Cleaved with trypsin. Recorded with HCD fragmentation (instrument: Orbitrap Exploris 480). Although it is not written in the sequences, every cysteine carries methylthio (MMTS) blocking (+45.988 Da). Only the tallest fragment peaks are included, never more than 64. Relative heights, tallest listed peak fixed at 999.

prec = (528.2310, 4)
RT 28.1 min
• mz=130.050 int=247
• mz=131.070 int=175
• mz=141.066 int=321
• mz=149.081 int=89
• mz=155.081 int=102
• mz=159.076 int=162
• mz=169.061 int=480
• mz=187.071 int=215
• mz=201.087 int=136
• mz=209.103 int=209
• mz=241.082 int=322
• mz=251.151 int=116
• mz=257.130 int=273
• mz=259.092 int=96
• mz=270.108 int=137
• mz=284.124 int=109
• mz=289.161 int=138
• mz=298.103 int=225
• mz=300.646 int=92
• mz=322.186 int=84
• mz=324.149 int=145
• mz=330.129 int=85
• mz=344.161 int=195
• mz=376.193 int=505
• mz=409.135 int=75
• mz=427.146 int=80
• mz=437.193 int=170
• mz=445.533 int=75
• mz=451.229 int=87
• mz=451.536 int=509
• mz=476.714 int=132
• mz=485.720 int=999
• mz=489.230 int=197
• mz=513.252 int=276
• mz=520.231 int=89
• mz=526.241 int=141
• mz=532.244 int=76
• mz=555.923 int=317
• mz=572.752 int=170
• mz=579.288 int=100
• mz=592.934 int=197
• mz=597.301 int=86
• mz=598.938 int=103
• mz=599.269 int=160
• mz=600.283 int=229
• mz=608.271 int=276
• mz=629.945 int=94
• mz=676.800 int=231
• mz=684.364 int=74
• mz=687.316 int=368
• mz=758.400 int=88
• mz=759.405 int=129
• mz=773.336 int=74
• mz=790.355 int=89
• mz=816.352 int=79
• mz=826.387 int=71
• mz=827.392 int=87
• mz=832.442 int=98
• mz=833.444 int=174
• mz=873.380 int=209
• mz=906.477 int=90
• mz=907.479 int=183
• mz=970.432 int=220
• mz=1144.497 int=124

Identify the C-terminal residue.
R (arginine).

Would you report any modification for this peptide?
None to report.

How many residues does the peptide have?
Number of residues: 21.

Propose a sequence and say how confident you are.
* EGEEAELHASSPGESSHSGGR (confidence 99%)

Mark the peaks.
155.081 is int. PG; 159.076 is a2; 169.061 is b2-H2O; 187.071 is b2; 201.087 is int. EA; 209.103 is int. HA; 241.082 is int. EE-H2O; 251.151 is int. LH; 257.130 is y5^2; 259.092 is int. EE; 284.124 is int. PGE; 289.161 is y3; 298.103 is b3-H2O; 300.646 is y6^2; 322.186 is int. LHA; 324.149 is y10^3; 330.129 is int. EEA; 344.161 is y7^2; 376.193 is y4; 427.146 is b4-H2O; 437.193 is y9^2; 451.229 is int. AELH; 451.536 is y14^3; 476.714 is y10-H2O^2; 485.720 is y10^2; 489.230 is y15^3; 513.252 is y5; 520.231 is y11-H2O^2; 532.244 is y16^3; 555.923 is y17^3; 572.752 is y12^2; 598.938 is y18^3; 599.269 is y13-H2O^2; 600.283 is y6; 608.271 is y13^2; 676.800 is y14^2; 687.316 is y7; 816.352 is y8; 873.380 is y9; 970.432 is y10; 1144.497 is y12